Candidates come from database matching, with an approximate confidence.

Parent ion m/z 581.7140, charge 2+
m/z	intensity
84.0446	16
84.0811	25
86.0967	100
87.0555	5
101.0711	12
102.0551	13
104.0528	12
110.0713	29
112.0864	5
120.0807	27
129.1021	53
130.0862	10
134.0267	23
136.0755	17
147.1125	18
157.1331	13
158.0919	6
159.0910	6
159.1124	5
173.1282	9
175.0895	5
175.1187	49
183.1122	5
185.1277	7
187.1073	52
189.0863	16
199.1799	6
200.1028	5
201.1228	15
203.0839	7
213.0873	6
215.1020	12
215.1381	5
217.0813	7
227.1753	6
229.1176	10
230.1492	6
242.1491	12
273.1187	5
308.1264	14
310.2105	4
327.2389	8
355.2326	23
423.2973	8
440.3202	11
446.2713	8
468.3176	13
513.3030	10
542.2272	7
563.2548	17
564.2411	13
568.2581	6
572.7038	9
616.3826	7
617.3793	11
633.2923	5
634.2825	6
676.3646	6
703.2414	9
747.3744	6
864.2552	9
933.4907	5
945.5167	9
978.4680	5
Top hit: QGLC[+58.0055]C[+58.0055]SFC[+58.0055]K
How sure: secure
Modified residues: carboxymethylation on C4, carboxymethylation on C5 and carboxymethylation on C8 | Share of listed intensity explained: 36% | Cleavages seen: 5 of 8 | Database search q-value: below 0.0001 | Neutral mass: 1161.413 Da | Residues whose order the peaks leave open: Q1-L3, S6-F7
Assignments:
y1: 147.1125
y2: 308.1264
y4: 542.2272
y5: 703.2414
y6: 864.2552
y1-18: 129.1021
y1-17: 130.0862
a1: 101.0711
a2: 158.0919
precursor-18^2: 572.7038
Imm-Q-17: 84.0446
Imm-K-17: 84.0811
Imm-L/I: 86.0967
Imm-F: 120.0807

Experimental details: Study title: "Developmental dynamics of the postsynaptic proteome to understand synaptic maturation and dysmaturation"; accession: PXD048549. Organisms in this study: Callithrix jacchus and Mus musculus. Sample details: health: normal; time: adult; extract: postsynaptic density fraction. The enzyme used for digestion was trypsin. How were the spectra acquired? On Q Exactive HF-X, using HCD.